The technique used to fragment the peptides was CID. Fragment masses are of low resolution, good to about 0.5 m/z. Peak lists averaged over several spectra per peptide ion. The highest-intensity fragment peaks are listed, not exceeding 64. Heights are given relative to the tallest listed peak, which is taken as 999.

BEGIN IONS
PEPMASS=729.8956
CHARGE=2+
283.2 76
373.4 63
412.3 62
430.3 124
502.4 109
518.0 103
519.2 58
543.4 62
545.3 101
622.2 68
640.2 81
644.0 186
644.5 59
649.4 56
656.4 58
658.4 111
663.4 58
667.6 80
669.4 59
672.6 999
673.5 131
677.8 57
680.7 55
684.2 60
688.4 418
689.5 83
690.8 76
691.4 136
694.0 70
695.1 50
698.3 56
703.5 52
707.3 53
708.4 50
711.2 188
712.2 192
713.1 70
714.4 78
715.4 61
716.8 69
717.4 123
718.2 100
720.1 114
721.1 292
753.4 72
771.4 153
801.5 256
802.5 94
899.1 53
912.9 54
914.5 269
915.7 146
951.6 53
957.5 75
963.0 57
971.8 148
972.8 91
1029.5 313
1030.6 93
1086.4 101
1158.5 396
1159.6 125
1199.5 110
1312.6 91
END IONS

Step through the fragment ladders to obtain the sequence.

Precursor record: m/z 729.8956 | charge 2+ | neutral mass 1457.777 Da.

y series | from C-terminus | start H2O + H+ (19.018):
y? 373.4: +354.4 = a stretch that the mass alone does not identify
y? 502.4: +129.0 = E
y? 688.4: +186.0 = W
y? 801.5: +113.1 = L/I
y? 914.5: +113.0 = L/I
y? 1029.5: +115.0 = D
y? 1158.5: +129.0 = E
From the end of the y ladder to the whole peptide (MH+): 300.3 = possibly H + Y, or N + W (order not shown)

b ladder (N-terminus first), start = proton (1.007):
b? 430.3: +429.3 = a stretch that the mass alone does not identify
b? 545.3: +115.0 = D
b? 658.4: +113.1 = L/I
b? 771.4: +113.0 = L/I
b? 957.5: +186.1 = W
b? 1086.4: +128.9 = E
b? 1199.5: +113.1 = L/I
b? 1312.6: +113.1 = L/I
Step from the final b ion to the whole peptide (MH+ - H2O): 128.2 = K/Q

These singly charged ions give only part of the sequence: <gap 300.3>EDLLWELL(K/Q). Read L as L or I.

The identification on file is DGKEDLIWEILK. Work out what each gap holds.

300.3 Da is DGK, whose residues add up to 300.143.
Calculated mass 1457.777 Da; observed 1457.777 Da.

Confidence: almost certain
Assignments: 283.2 is b3-H2O, 373.4 is y3, 412.3 is b4-H2O, 430.3 is b4, 502.4 is y4, 545.3 is b5, 640.2 is b6-H2O, 644.0 is y10^2+, 658.4 is b6, 672.6 is y11^2+, 688.4 is y5, 689.5 is y5 M+1, 721.1 is precursor-H2O^2+, 753.4 is b7-H2O, 771.4 is b7, 801.5 is y6, 802.5 is y6 M+1, 914.5 is y7, 957.5 is b8, 1029.5 is y8, 1030.6 is y8 M+1, 1086.4 is b9, 1158.5 is y9, 1159.6 is y9 M+1, 1199.5 is b10, 1312.6 is b11